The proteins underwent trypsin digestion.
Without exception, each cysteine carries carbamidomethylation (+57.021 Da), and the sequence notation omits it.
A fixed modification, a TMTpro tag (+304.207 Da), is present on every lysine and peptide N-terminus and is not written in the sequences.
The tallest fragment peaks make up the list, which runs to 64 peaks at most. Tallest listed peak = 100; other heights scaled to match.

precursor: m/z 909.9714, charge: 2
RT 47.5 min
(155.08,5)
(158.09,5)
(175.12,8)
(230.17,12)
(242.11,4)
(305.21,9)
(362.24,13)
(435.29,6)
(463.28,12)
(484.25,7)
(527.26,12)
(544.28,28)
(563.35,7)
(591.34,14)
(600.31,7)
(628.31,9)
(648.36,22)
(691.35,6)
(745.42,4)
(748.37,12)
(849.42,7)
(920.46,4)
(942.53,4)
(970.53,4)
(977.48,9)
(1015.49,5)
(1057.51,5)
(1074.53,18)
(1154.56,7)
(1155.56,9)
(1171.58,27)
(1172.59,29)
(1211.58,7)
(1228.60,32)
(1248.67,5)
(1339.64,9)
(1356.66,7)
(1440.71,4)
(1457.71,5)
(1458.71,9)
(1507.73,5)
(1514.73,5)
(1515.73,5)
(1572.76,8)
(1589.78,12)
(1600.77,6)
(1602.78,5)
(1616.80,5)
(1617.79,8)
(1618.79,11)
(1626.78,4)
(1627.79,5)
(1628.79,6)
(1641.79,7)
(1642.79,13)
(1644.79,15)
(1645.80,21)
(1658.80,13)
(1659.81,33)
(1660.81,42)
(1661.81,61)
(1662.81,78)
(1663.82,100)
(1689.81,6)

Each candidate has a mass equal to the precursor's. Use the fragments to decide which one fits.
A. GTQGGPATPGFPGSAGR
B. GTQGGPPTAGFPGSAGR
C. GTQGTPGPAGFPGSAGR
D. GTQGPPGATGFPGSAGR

(D)
For the b and y ions, the match counts are 12 for A, 13 for B, 12 for C and 18 for D.

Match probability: 99%
Fragment assignments: y_1-NH3 158.09; y_1 175.12; int PGS 242.11; cleaved tag 305.21; b_1 362.24; a_2 435.29; b_2 463.28; y_6-NH3 527.26; y_6 544.28; a_3 563.35; b_3 591.34; b_4 648.36; y_7 691.35; b_5 745.42; y_8 748.37; y_9 849.42; y_10 920.46; a_8 942.53; b_8 970.53; y_11 977.48; y_12-NH3 1057.51; y_12 1074.53; y_13-NH3 1154.56; y_13-NH3 iso1 1155.56; y_13 1171.58; y_13 iso1 1172.59; y_14-NH3 1211.58; y_14 1228.60; y_15-NH3 1339.64; y_15 1356.66; y_16 1457.71; y_16 iso1 1458.71; b_16-NH3 1627.79; b_16-NH3 iso1 1628.79